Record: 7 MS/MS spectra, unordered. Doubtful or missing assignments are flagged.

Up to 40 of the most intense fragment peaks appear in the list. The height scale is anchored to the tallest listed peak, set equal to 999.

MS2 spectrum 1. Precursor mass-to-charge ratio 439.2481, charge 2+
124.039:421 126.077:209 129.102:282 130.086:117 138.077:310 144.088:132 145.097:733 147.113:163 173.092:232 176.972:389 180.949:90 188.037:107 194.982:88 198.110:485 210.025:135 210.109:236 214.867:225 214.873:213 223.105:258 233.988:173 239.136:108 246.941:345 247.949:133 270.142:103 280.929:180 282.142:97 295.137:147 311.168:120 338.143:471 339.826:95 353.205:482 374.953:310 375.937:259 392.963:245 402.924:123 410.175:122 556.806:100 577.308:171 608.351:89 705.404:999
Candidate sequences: no peptide assigned

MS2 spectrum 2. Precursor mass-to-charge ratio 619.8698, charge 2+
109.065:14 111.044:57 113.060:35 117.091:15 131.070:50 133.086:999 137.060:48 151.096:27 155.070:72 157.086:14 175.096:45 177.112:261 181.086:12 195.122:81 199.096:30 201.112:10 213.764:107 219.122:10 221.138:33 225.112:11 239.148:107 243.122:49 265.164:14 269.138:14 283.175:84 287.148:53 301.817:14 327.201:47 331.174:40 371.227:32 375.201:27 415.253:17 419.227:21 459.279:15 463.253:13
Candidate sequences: unassigned

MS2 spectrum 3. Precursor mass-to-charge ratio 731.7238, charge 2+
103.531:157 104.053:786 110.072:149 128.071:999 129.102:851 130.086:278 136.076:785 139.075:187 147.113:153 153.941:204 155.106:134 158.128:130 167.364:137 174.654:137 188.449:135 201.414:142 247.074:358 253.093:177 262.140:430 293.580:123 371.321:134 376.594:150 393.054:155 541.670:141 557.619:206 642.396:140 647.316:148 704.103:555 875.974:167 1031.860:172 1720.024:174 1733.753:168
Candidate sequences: unassigned

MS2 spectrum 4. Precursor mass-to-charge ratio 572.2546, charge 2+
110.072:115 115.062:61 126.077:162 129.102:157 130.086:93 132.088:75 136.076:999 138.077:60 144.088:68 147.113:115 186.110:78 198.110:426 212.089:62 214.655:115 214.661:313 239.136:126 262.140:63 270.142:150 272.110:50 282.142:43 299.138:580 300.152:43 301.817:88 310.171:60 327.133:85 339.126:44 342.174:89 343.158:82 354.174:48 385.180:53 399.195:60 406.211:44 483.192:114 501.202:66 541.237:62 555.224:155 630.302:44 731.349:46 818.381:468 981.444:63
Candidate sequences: no confident match

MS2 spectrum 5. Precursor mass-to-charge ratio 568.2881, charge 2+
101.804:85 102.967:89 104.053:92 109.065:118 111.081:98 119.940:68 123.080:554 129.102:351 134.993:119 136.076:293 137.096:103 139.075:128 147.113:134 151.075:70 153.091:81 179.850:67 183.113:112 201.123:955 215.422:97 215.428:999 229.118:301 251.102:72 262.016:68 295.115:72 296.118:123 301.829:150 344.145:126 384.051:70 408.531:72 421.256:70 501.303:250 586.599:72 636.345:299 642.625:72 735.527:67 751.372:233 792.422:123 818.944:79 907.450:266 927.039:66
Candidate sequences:
* DLDYQPTGVK - 0.50
* anything else - 0.50
Assignments: 129.102 y1-H2O | 136.076 Y immonium | 147.113 y1 | 201.123 a2 | 229.118 b2 | 344.145 b3 | 501.303 y5 | 792.422 y7 | 907.450 y8

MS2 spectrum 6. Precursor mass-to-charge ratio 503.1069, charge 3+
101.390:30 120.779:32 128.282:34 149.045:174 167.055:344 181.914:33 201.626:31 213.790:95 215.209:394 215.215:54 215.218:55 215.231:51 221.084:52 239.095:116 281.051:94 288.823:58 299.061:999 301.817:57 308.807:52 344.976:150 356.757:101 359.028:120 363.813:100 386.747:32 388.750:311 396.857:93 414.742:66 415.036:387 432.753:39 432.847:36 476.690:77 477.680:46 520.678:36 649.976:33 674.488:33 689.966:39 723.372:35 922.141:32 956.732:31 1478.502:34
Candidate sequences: no confident match

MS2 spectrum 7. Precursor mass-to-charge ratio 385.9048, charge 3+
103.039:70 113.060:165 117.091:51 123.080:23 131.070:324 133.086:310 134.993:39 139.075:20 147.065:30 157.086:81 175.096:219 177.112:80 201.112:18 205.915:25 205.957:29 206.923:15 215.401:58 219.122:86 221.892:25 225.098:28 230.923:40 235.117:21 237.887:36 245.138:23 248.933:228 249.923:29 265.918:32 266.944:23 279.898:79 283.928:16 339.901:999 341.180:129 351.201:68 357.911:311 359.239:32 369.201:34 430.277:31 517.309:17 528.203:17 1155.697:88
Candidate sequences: none found

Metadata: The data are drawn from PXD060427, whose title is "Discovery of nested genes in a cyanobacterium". Source organism: Synechocystis sp. PCC 6803. Peptides were produced with trypsin as the protease. Instrument of acquisition: Q Exactive HF. Multiply charged fragments may be listed at their singly charged m/z, since the data were charge-deconvoluted.